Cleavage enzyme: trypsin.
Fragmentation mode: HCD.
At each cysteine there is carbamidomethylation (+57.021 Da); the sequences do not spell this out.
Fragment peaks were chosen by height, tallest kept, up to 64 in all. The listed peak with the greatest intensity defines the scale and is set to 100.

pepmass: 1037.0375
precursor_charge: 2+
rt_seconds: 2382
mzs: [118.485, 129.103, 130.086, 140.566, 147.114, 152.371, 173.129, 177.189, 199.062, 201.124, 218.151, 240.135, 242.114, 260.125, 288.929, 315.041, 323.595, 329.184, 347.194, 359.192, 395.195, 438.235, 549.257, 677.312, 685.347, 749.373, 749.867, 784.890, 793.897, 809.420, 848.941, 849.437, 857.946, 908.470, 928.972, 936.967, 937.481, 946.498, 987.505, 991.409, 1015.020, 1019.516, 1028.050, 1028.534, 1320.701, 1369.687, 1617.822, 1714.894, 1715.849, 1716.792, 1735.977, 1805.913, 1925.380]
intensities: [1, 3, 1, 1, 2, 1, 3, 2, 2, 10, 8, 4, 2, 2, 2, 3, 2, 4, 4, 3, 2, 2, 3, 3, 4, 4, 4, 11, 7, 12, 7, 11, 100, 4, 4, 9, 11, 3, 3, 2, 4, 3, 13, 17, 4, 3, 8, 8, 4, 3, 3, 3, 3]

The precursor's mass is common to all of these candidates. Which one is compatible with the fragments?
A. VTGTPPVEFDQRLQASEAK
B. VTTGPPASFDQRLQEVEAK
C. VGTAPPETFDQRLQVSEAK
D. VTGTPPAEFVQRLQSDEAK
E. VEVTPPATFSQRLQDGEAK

Answer: D (VTGTPPAEFVQRLQSDEAK). Totals of matched b and y ions: 12 for A, 11 for B, 7 for C, 16 for D and 4 for E.

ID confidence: confident
Annotated peaks: y1 +K at 147.114 | y2 +A at 218.151 | y3 +E at 347.194 | y5 +SD at 549.257 | y6 +Q at 677.312 | y8 +RL at 946.498 | y11 +FVQ at 1320.701 | y14 +PAE at 1617.822 | y14²⁺ at 809.420 | y15 +P at 1714.894 | y15²⁺ at 857.946 | y16²⁺ +T at 908.470 | y17²⁺ +G at 936.967 | y18²⁺ +T at 987.505 | b2 +VT at 201.124 | b4 +GT at 359.192 | y1-H2O at 129.103 | y1-NH3 at 130.086 | y3-H2O at 329.184 | y15-H2O²⁺ at 848.941 | y15-NH3²⁺ at 849.437 | b3-H2O at 240.135 | b5-H2O at 438.235 | a2 at 173.129 | p-H2O²⁺ at 1028.050 | p-NH3²⁺ at 1028.534 | internal-TGT-H2O at 242.114 | internal-TGT at 260.125 | internal-PPAE at 395.195